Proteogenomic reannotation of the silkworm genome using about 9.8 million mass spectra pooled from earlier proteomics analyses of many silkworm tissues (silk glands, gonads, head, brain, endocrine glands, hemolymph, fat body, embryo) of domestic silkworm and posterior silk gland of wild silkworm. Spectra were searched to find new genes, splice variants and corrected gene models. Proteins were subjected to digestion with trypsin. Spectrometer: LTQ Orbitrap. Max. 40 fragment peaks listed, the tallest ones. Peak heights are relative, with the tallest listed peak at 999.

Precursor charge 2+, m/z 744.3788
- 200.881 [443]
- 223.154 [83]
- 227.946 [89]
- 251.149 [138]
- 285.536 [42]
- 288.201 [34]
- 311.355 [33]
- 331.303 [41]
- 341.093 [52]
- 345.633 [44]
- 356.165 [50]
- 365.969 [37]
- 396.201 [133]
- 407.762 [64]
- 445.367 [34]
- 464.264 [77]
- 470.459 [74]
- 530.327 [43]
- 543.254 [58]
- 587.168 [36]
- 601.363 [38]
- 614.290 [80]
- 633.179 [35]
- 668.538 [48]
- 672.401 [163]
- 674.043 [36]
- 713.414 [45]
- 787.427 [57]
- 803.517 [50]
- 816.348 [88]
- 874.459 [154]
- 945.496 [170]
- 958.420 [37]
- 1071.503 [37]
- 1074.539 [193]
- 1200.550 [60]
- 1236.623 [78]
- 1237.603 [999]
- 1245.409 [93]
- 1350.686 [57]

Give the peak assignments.
288.20 y2
530.33 y4
601.36 y5
672.40 y6
787.43 y7
874.46 y8
945.50 y9
1074.54 y10
1237.60 y11
1350.69 y12
251.15 b2
543.25 b4
614.29 b5
816.35 b7
958.42 b9
1071.50 b10
1200.55 b11
396.20 b3-H2O
223.15 a2

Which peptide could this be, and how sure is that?
#1 HIYEASDAALQ[Deamidated]LR - 0.99

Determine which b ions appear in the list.
b2, b4, b5, b7, b9, b10 and b11.